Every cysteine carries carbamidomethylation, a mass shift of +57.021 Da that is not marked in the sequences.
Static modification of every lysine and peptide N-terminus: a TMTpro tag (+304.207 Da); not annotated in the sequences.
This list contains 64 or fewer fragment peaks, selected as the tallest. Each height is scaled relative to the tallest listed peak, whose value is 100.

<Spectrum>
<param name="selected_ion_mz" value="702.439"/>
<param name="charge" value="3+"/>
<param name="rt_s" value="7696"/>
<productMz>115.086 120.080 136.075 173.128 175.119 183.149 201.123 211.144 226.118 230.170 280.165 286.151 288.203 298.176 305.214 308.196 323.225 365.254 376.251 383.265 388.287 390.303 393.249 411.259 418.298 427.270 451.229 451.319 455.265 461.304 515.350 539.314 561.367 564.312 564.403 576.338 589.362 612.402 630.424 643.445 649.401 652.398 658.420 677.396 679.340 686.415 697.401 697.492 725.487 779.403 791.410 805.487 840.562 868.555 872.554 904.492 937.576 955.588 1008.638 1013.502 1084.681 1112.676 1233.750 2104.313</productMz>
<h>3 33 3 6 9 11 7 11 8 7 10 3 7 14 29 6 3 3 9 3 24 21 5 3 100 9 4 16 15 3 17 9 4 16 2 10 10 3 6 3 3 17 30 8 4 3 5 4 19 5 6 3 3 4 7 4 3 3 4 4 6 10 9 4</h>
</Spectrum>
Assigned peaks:
576.338	y5
1008.638	y6 +K
1233.750	y8 +PQ
418.298	b1 +I
515.350	b2 +P
612.402	b3 +P
725.487	b4 +L
872.554	b5 +F
390.303	a1
697.492	a4
280.165	internal PLS-H2O
298.176	internal PLS
308.196	internal PPL
411.259	internal PLSL
455.265	internal PPLF
643.445	internal KPL
658.420	internal PQK
805.487	internal FPQK
868.555	internal PQKPL
955.588	internal PQKPLS
120.080	imm F
305.214	cleaved tag
Proposed sequence: IPPLFPQKPLSLF - 99%
Mods: only the fixed ones | Chemical formula: C92[13C]14H167N17[15N]4O22 | Matched intensity: 55% | Backbone bonds with an ion: 7 of 12 | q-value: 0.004 | Protein's organism: Mus musculus | Precursor neutral mass: 2104.295 Da | Peptide ends: one end was not made by the enzyme

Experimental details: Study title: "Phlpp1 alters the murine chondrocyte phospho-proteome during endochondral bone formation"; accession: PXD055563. Organism: Mus musculus. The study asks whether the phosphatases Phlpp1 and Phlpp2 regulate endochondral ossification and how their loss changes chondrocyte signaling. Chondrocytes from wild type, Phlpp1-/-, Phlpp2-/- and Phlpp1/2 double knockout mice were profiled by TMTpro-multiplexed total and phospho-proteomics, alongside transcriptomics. The sample: material: chondrocytes; extract: total protein (unenriched); fraction: 09. Protein cleavage by trypsin. The experiment used Orbitrap Fusion Lumos as its mass spectrometer.